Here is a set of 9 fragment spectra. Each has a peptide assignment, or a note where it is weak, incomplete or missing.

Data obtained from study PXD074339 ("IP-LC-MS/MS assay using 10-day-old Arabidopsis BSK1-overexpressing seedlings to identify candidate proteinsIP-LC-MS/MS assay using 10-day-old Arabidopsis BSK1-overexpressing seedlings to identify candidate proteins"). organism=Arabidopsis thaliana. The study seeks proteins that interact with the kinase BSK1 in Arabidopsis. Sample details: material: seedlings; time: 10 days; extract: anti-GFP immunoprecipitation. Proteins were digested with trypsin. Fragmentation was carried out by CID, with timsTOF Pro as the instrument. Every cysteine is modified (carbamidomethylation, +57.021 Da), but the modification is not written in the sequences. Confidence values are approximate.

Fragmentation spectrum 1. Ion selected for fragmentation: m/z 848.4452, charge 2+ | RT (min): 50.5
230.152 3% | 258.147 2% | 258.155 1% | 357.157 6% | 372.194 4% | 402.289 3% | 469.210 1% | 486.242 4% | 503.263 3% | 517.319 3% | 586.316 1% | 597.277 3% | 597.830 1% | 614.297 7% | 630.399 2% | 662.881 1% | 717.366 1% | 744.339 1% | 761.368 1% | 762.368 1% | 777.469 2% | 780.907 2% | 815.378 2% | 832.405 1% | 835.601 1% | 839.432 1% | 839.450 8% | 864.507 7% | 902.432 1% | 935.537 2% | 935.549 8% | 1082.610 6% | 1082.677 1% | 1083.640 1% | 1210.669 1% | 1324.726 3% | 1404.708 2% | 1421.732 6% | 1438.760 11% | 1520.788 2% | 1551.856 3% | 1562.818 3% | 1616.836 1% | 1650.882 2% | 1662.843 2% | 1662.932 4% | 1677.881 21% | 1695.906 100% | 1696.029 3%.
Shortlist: no peptide assigned

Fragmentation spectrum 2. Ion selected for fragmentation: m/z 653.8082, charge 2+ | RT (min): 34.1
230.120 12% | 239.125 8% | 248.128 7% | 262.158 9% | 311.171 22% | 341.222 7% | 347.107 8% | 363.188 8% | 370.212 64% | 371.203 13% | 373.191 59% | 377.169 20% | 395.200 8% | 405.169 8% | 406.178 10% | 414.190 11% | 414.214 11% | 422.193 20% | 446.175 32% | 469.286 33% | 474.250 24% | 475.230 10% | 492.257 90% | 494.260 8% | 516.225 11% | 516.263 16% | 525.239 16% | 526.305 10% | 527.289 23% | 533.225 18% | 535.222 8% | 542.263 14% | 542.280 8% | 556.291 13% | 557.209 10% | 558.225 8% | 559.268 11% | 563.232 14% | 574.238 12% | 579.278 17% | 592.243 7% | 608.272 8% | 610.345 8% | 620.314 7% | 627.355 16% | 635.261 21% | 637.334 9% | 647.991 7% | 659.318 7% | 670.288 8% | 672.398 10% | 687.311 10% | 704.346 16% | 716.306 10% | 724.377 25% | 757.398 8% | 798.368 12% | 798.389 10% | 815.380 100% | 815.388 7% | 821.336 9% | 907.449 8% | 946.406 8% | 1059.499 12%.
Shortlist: no confident match

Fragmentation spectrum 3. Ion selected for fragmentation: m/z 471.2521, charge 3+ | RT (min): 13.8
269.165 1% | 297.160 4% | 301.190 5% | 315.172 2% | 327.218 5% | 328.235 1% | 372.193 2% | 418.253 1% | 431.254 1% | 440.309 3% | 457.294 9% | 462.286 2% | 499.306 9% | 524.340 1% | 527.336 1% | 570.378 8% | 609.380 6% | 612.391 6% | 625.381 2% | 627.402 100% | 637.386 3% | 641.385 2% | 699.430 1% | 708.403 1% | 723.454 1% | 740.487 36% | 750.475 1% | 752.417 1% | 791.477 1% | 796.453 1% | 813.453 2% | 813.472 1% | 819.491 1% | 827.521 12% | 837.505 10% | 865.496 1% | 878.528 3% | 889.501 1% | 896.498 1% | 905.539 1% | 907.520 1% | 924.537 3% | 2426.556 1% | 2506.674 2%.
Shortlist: none found

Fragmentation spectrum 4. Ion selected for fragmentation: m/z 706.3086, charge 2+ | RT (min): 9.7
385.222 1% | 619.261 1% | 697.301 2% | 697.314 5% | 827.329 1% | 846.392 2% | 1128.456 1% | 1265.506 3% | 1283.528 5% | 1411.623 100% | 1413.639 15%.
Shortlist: none found

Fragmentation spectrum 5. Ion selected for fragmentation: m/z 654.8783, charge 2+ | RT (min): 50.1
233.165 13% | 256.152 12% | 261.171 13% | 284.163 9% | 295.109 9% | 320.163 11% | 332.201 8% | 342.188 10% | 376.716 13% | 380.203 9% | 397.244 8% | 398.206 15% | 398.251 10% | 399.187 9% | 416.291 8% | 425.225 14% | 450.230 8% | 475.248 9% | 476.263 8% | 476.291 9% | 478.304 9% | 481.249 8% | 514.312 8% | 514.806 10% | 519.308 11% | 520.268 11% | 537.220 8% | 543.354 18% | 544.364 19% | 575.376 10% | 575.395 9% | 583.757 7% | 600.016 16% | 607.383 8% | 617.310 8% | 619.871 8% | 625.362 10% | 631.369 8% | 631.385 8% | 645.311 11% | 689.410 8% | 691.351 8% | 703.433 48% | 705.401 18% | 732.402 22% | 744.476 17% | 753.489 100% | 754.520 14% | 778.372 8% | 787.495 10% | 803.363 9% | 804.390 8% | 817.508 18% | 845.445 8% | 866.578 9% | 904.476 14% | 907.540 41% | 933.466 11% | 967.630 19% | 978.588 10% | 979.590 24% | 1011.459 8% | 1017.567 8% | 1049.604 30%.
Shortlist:
* NSLYKVKMGLR | low, 45%
Annotation: 476.263 is y4 | 703.433 is y6 | 705.401 is b6

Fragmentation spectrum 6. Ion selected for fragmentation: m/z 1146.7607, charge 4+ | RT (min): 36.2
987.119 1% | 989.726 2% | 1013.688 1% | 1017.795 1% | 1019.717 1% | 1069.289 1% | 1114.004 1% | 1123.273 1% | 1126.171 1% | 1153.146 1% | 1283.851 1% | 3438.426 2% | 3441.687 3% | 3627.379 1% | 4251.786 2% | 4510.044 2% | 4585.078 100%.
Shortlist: no confident match

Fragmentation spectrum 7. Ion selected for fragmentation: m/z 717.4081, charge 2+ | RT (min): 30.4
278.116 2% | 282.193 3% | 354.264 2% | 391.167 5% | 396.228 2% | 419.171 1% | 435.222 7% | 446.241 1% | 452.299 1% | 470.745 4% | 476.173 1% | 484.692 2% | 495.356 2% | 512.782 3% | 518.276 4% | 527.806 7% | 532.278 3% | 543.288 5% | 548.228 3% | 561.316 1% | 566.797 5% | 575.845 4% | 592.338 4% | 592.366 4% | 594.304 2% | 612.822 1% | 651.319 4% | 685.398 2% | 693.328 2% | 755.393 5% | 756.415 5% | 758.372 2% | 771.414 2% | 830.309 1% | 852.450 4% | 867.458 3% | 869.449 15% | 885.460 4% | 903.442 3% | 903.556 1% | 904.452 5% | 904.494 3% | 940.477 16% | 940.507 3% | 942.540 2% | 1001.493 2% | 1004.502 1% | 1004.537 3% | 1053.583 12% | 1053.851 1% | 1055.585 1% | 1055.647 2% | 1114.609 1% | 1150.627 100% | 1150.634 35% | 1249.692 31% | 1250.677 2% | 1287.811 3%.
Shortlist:
* AIVPIANYSEKTK | high, 85%
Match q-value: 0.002; Residues whose order the peaks leave open: A1-I2, S9-K13
Annotation: 278.116 is int(NY) | 396.228 is int(PIAN) | 435.222 is y7++ | 470.745 is y8++ | 518.276 is y9-H2O++ | 566.797 is y10-H2O++ | 592.338 is y5 | 755.393 is y6 | 869.449 is y7 | 940.477 is y8 | 1053.583 is y9 | 1150.627 is y10 | 1249.692 is y11

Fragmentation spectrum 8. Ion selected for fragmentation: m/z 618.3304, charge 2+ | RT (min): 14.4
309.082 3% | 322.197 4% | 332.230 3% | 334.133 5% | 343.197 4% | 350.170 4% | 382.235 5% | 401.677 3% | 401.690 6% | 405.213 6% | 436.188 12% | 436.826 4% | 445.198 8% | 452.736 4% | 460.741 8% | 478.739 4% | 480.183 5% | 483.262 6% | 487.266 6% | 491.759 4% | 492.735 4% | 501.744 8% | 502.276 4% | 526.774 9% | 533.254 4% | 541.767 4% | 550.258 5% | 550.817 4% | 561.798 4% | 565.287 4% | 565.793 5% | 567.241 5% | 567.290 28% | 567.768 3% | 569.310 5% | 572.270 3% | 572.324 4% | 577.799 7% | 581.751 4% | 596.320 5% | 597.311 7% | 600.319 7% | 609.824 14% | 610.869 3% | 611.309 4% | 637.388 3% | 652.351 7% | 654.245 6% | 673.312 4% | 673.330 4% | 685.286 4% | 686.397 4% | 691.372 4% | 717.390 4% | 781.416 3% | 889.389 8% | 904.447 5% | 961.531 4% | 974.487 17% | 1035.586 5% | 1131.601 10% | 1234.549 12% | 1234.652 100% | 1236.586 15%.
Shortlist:
* HFLWRYASR | very low, 20%
* LTTTLRNM[Oxidation]NR | very low, 10%
More than one peptide fits the precursor and some of the fragments.
Annotation, assuming the first: 478.739 is b7-H2O++ | 609.824 is precursor-NH3++ | 652.351 is y5 | 974.487 is b7

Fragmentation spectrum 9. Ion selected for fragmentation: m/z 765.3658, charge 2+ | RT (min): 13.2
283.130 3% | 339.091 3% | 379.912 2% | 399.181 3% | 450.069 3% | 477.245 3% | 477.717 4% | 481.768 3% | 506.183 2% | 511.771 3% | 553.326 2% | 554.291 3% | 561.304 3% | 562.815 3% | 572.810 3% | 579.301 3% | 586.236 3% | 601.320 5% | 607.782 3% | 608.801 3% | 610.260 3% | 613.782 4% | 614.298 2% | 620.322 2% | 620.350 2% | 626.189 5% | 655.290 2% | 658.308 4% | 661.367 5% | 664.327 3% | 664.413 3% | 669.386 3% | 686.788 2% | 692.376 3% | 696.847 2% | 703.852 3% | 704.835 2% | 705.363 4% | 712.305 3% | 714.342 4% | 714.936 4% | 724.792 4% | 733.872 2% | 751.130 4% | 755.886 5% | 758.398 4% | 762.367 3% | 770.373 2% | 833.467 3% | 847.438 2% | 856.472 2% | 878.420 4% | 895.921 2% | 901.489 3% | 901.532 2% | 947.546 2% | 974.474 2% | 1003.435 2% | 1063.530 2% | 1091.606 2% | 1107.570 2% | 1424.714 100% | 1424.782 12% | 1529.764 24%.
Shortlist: no reliable match